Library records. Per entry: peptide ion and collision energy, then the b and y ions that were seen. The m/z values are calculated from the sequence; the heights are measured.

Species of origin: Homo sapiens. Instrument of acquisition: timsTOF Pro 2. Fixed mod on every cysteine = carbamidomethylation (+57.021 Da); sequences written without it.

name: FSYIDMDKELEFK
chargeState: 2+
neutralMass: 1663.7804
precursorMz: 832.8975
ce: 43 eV
(294.1812 51%) y2
(398.1711 99%) b3
(536.3079 85%) y4
(626.2820 38%) b5
(665.3505 63%) y5
(793.4454 37%) y6
(872.3495 100%) b7
(908.4724 84%) y7
(1039.5128 73%) y8
(1154.5398 24%) y9
(1242.5710 36%) b10
(1267.6239 41%) y10
(1371.6136 9%) b11

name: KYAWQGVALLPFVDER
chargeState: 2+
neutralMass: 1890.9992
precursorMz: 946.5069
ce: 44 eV
(549.2820 59%) b4
(677.3406 52%) b5
(762.3781 100%) y6
(833.4305 62%) b7
(875.4622 90%) y7
(904.4676 56%) b8
(1017.5516 32%) b9
(1059.5834 39%) y9
(1130.6357 24%) b10

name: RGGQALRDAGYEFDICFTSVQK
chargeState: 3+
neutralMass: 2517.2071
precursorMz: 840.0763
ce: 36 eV
(427.7332 66%) b8++
(461.2718 98%) y4
(711.3497 52%) b13++
(768.8556 51%) y12++
(768.8632 74%) b14++
(869.4186 15%) y7
(982.5026 62%) y8
(1072.9945 62%) b19++
(1122.5288 53%) b20++
(1124.5388 28%) y19++
(1186.5580 100%) b21++
(1373.6406 21%) y11

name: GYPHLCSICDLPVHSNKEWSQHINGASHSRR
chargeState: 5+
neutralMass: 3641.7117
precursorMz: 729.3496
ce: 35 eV
(408.1789 65%) b7++
(442.7259 36%) y8++
(455.2037 17%) b4
(499.2679 6%) y9++
(567.7974 100%) y10++
(568.2878 52%) b5
(602.2497 56%) b10++
(631.8267 28%) y11++
(658.7917 23%) b11++
(675.3427 45%) y12++
(728.3185 34%) b6
(768.3823 34%) y13++
(815.3505 12%) b7
(896.9511 29%) y15++
(928.4346 24%) b8
(953.9726 10%) y16++
(997.4886 24%) y17++
(1088.4652 8%) b9
(1164.0786 31%) y20++
(1203.4922 22%) b10
(1316.5762 20%) b11

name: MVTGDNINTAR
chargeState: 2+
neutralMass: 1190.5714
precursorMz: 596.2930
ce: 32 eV
(231.1162 13%) b2
(332.1638 14%) b3
(347.2037 2%) y3
(461.2467 36%) y4
(504.2122 12%) b5
(574.3307 23%) y5
(618.2552 10%) b6
(688.3737 42%) y6
(731.3392 15%) b7
(803.4006 16%) y7
(845.3822 12%) b8
(860.4221 76%) y8
(961.4697 100%) y9
(1060.5382 5%) y10

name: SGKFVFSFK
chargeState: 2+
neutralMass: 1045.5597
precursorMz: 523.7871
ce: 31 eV
(273.1557 97%) b3
(294.1812 81%) y2
(381.2133 67%) y3
(420.2242 50%) b4
(519.2925 68%) b5
(528.2817 81%) y4
(627.3501 75%) y5
(753.3930 27%) b7
(774.4185 100%) y6
(900.4614 49%) b8
(902.5134 65%) y7
(959.5349 9%) y8

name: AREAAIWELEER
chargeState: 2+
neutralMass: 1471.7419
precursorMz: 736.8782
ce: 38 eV
(304.1616 100%) y2
(499.2623 100%) b5
(546.2882 37%) y4
(612.3464 36%) b6
(675.3308 40%) y5
(798.4257 41%) b7
(861.4101 50%) y6
(927.4683 58%) b8
(974.4942 21%) y7
(1040.5524 26%) b9
(1045.5312 63%) y8
(1116.5684 31%) y9
(1169.5950 60%) b10
(1245.6110 49%) y10

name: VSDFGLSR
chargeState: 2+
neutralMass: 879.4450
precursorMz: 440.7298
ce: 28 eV
(302.1347 26%) b3
(375.2350 36%) y3
(432.2565 56%) y4
(579.3250 61%) y5
(694.3519 74%) y6
(781.3839 100%) y7

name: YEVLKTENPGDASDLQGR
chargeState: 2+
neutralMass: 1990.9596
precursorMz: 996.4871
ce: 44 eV
(392.1816 68%) b3
(473.2831 55%) y4
(746.3792 57%) y7
(861.4061 21%) y8
(863.4509 35%) b7
(918.4276 100%) y9
(977.4938 29%) b8
(1015.4803 59%) y10
(1129.5232 18%) y11
(1246.5950 62%) b11
(1258.5658 37%) y12
(1359.6135 24%) y13

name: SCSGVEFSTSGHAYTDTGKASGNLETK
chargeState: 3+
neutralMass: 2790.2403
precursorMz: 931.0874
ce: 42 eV
(248.0699 52%) b2
(392.1234 88%) b4
(491.1919 18%) b5
(610.8095 82%) y12++
(620.2344 16%) b6
(661.3333 60%) y13++
(742.8650 77%) y14++
(748.3835 28%) y7
(767.3029 55%) b7
(819.4207 74%) y8
(875.4238 77%) y17++
(918.9398 60%) y18++
(947.5156 8%) y9
(1086.5138 75%) y21++
(1151.0352 67%) y22++
(1229.0801 100%) y24++
(1236.4950 26%) b12
(1272.5961 65%) y25++
(1352.6115 8%) y26++
(1571.6431 33%) b15

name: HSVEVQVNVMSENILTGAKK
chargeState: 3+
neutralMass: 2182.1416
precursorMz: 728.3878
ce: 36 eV
(225.0982 61%) b2
(340.6718 100%) b6++
(390.2060 55%) b7++
(403.2664 70%) y4
(447.2274 72%) b8++
(453.2092 48%) b4
(496.7616 67%) b9++
(504.3140 14%) y5
(530.8035 70%) y10++
(552.2776 54%) b5
(617.3981 52%) y6
(680.3362 48%) b6
(702.8794 89%) y13++
(727.3406 53%) b13++
(730.4822 20%) y7
(779.4046 71%) b7
(783.8827 79%) b14++
(844.5251 41%) y8
(893.4476 42%) b8
(973.5677 48%) y9
(980.0326 67%) y18++
(992.5160 46%) b9
(1023.5486 58%) y19++
(1060.5997 62%) y10
(1123.5564 24%) b10
(1191.6401 43%) y11
(1290.7086 54%) y12